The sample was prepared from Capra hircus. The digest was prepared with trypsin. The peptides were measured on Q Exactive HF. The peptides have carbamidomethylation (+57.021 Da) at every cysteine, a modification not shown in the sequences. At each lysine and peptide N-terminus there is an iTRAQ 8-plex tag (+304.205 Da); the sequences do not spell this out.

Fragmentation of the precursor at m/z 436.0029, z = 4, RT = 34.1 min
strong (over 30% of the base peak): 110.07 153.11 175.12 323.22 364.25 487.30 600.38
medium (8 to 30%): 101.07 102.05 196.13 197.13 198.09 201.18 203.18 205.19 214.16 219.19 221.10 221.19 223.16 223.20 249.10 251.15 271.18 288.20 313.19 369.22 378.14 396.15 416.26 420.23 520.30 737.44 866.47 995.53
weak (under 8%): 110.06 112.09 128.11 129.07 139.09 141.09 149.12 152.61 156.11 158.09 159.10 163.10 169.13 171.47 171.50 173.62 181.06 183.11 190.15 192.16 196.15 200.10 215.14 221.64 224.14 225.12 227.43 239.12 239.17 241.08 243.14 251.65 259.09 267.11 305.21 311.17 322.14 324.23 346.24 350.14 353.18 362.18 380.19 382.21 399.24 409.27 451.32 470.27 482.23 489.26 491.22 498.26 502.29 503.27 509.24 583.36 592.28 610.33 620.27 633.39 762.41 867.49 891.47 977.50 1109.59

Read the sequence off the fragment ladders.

Neutral precursor mass: 1739.982 Da, from m/z 436.0029 at charge 4+.

y series from the C-terminal end, starting value H2O + H+ (19.018):
y1 175.12: +156.10 = R
y2 288.20: +113.08 = L/I
y3 416.26: +128.06 = Q
y4 487.30: +71.04 = A
y5 600.38: +113.08 = L/I
y6 737.44: +137.06 = H
y7 866.47: +129.03 = E
y8 995.53: +129.06 = E
Gap from the last y ion to MH+: 745.46 = a stretch that the mass alone does not identify

Result: {745.46}EEHLAQLR, incomplete where a mass is shown. Any L could be I.

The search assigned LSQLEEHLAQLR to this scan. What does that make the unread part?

The gap of 745.46 is (itraq8)-LSQL, calculated 745.464.
The peptide's calculated mass is 1739.984 Da.

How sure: very strong
Annotation:
175.12 y1+
288.20 y2+
416.26 y3+
487.30 y4+
600.38 y5+
737.44 y6+
369.22 y6++
866.47 y7+
995.53 y8+
498.26 y8++
633.39 b3+
158.09 y1-NH3+
271.18 y2-NH3+
399.24 y3-NH3+
470.27 y4-NH3+
583.36 y5-NH3+
489.26 y8-H2O++
313.19 internal LAQ
362.18 internal EHL-H2O
378.14 internal EEH-H2O
380.19 internal EHL
396.15 internal EEH
101.07 imm(Q)
102.05 imm(E)
110.07 imm(H)
112.09 imm(R-NH3)
305.21 tag ion